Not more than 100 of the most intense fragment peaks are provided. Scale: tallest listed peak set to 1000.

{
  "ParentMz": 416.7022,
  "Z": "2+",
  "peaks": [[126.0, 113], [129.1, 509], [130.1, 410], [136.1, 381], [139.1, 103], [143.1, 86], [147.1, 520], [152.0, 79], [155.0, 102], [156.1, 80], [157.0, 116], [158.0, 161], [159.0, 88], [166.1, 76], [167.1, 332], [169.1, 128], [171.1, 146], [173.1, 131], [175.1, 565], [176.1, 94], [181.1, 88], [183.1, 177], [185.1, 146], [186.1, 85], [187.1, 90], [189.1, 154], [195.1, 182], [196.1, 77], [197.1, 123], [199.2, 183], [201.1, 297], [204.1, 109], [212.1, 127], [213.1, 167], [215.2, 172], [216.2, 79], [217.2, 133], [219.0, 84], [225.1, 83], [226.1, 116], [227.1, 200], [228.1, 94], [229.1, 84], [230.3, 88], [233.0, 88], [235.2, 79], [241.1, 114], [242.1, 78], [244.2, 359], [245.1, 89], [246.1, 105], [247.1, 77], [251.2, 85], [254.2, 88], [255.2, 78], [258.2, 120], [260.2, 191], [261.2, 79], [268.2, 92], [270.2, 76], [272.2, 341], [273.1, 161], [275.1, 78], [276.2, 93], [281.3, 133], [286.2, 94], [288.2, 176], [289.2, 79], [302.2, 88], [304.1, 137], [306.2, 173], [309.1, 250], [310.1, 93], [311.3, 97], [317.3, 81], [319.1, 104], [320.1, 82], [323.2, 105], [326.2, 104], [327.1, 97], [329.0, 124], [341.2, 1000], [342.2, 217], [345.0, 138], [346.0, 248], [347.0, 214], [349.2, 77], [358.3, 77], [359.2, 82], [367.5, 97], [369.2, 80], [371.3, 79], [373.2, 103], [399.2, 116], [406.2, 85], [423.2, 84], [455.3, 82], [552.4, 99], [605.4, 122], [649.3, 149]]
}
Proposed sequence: LS(ph)PNPPK
Reliability: very likely, 90%
Close rivals: none found
Mass error: +0.8 ppm
Cleavages seen: 5 of 6
Assigned peaks: y1 at 147.1, y2 at 244.2, y3 at 341.2, y4 at 455.3, y5 at 552.4, y1-H2O at 129.1, b2-H3PO4 at 183.1

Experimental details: Material from Mus musculus was analysed. Recorded on Orbitrap Fusion Lumos. Fragment masses are of low resolution, good to about 0.5 m/z.